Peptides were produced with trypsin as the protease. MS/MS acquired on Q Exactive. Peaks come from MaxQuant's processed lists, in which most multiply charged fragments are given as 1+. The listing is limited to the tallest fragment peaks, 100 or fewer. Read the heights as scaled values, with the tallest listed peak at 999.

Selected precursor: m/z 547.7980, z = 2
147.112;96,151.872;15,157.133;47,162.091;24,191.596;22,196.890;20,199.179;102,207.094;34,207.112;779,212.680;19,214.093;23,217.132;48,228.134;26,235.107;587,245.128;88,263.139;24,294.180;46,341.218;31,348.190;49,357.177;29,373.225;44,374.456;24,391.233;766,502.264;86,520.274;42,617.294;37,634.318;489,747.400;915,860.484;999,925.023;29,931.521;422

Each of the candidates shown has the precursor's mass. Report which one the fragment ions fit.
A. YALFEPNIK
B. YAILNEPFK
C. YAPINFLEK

B, that is, YAILNEPFK.

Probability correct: 99%
Labelled peaks: {"147.112": "y1", "294.180": "y2", "391.233": "y3", "520.274": "y4", "634.318": "y5", "747.400": "y6", "860.484": "y7", "931.521": "y8", "235.107": "b2", "348.190": "b3", "373.225": "y3-H2O", "502.264": "y4-H2O", "617.294": "y5-NH3", "207.112": "a2", "217.132": "int. PF-CO", "228.134": "int. LN", "245.128": "int. PF", "341.218": "int. ILN", "357.177": "int. LNE"}